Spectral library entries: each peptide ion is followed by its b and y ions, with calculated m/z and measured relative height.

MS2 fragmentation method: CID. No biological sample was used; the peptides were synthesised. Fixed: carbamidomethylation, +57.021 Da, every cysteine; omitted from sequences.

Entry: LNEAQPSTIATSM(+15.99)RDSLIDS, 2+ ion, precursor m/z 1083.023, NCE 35
357.18	30	b(3)
428.21	50	b(4)
556.27	180	b(5)
653.33	20	b(6)
662.82	20	y(12)++
740.36	20	b(7)
756.86	20	y(14)++
758.87	10	b(14)++
805.41	60	y(7)
841.41	40	b(8)
859.90	20	b(16)++
869.42	70	y(16)++
904.94	30	y(17)++
916.45	20	b(17)++
954.49	100	b(9)
969.46	40	y(18)++
972.99	30	b(18)++
1025.53	110	b(10)
1026.48	50	y(19)++
1030.50	20	b(19)++
1140.52	170	y(10)
1211.56	330	y(11)
1324.64	100	y(12)
1360.64	10	b(13)
1425.69	80	y(13)
1512.72	40	y(14)
1609.77	999	y(15)
1737.83	50	y(16)
1808.87	10	y(17)

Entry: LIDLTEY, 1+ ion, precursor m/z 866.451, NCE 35
311.12	20	y(2)
342.20	190	b(3)
412.17	70	y(3)
455.29	120	b(4)
525.26	60	y(4)
556.33	360	b(5)
640.28	180	y(5)
685.38	999	b(6)
753.37	30	y(6)

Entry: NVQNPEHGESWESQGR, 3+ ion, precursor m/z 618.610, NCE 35
214.12	70	b(2)
232.14	10	y(2)
342.18	40	b(3)
360.20	20	y(3)
381.68	30	y(6)++
425.20	10	y(7)++
447.23	160	y(4)
456.22	30	b(4)
503.22	40	b(9)++
546.74	30	b(10)++
576.27	130	y(5)
586.76	40	y(10)++
639.78	50	b(11)++
699.81	220	y(12)++
704.30	120	b(12)++
747.82	50	b(13)++
756.83	350	y(13)++
762.35	40	y(6)
811.85	410	b(14)++
820.86	999	y(14)++
849.38	40	y(7)
876.40	60	b(8)
1005.44	30	b(9)
1092.47	20	b(10)

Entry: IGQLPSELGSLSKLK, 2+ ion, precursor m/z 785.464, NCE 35
260.20	10	y(2)
299.17	200	b(3)
412.26	80	b(4)
475.32	30	y(4)
579.84	110	y(11)++
588.41	20	y(5)
636.38	130	y(12)++
675.44	30	y(6)
700.41	30	y(13)++
712.41	20	b(14)++
725.38	30	b(7)
728.92	130	y(14)++
732.46	120	y(7)
838.47	30	b(8)
845.55	90	y(8)
974.59	20	y(9)
1061.62	50	y(10)
1095.60	20	b(11)
1158.67	999	y(11)
1182.64	10	b(12)
1271.76	60	y(12)
1310.73	20	b(13)
1423.82	20	b(14)

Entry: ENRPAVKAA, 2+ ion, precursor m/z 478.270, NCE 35
161.09	30	y(2)
289.19	60	y(3)
398.23	70	b(7)++
400.19	999	b(3)
413.75	140	y(8)++
433.75	609	b(8)++
497.25	70	b(4)
556.35	40	y(6)
568.28	40	b(5)
667.35	360	b(6)
795.45	140	b(7)

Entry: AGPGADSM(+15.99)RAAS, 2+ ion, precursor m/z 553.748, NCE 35
226.12	10	b(3)
283.14	10	b(4)
354.18	90	b(5)
404.23	30	y(4)
430.19	30	b(9)++
465.71	280	b(10)++
469.20	160	b(6)
489.72	999	y(10)++
501.23	899	b(11)++
518.23	110	y(11)++
638.29	110	y(6)
753.32	200	y(7)
824.36	40	y(8)
859.37	20	b(9)
881.38	30	y(9)
930.41	30	b(10)
978.43	10	y(10)

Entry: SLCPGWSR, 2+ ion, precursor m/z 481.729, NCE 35
201.12	80	b(2)
262.15	50	y(2)
361.15	290	b(3)
381.67	999	y(6)++
505.25	10	y(4)
602.30	869	y(5)
701.31	40	b(6)
762.34	350	y(6)

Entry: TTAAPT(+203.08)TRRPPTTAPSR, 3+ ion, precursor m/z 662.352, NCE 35
203.10	12	b(2)
274.14	37	b(3)
345.18	12	b(4)
359.20	25	y(3)
413.72	99	y(8)++
430.24	25	y(4)
491.78	123	y(9)++
531.29	37	y(5)
569.83	49	y(10)++
580.31	444	b(9)++
620.35	25	y(11)++
628.83	123	b(10)++
632.34	74	y(6)
677.36	25	b(11)++
727.88	12	b(12)++
729.39	25	y(7)
746.36	99	b(6)
778.41	37	b(13)++
813.93	345	b(14)++
820.94	222	y(13)++
826.44	444	y(8)
847.40	99	b(7)
856.46	49	y(14)++
862.45	136	b(15)++
891.98	999	y(15)++
905.97	284	b(16)++
1159.61	25	b(9)